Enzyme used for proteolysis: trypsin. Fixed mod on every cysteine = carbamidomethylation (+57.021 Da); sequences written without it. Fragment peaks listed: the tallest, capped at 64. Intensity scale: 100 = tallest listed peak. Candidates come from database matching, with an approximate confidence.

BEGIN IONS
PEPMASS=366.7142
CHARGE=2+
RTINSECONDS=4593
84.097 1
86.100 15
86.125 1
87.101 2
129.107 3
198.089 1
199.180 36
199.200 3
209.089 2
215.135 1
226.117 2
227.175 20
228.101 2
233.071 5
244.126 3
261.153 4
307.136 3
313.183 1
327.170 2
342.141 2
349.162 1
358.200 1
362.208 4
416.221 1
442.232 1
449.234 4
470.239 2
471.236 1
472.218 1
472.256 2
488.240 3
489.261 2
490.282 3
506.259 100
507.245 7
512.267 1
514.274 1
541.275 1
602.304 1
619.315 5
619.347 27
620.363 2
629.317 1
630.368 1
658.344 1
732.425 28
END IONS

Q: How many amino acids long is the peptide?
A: Peptide length = 7 residues.

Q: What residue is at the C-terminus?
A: It is lysine (K).

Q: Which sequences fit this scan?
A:
1) LLGSTNK - 98%

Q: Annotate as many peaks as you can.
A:
- a2, 199.18
- b2, 227.18
- y2-NH3, 244.13
- y2, 261.15
- prec-NH3++, 358.20
- y3, 362.21
- y4, 449.23
- y5-H2O, 488.24
- y5, 506.26
- y6-NH3, 602.30
- y6, 619.35
- prec, 732.43

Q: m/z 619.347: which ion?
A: Ion y6 is the peak at m/z 619.347: the last 6 residues (LGSTNK), charge 1+.

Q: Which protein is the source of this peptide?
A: Fructose-1,6-bisphosphate aldolase, class II (BB432_04300, A0AAX0RHU3, Helicobacter pylori), residues 300 to 306; the same sequence is also encoded elsewhere (other genes: 2).

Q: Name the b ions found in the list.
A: b2.

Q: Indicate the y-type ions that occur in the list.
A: y2, y3, y4, y5 and y6.